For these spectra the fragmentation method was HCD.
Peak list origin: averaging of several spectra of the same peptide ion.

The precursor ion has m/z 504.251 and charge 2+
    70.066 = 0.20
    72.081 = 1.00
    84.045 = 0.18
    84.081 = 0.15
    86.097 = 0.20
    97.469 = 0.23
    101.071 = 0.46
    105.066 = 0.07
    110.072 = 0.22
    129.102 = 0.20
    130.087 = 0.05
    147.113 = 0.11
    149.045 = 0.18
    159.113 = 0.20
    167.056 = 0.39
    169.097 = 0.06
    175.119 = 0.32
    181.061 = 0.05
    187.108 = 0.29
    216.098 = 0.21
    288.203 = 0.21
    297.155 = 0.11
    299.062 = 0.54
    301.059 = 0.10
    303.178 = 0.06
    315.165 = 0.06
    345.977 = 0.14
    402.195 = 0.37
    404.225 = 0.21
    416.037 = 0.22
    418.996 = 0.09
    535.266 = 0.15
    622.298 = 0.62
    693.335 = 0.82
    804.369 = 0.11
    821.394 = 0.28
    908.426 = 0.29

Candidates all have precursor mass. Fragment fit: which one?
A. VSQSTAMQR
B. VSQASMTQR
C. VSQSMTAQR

B fits best. b and y ion matches: 8 for A, 10 for B and 8 for C.

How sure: 99%
Annotation: 72.081: immonium V, 84.045: immonium Q-NH3, 101.071: immonium Q, 159.113: a2, 169.097: b2-H2O, 175.119: y1, 187.108: b2, 216.098: int SQ, 297.155: b3-H2O, 303.178: y2, 315.165: b3, 402.195: y7-H2O++, 404.225: y3, 535.266: y4, 622.298: y5, 693.335: y6, 804.369: y7-NH3, 821.394: y7, 908.426: y8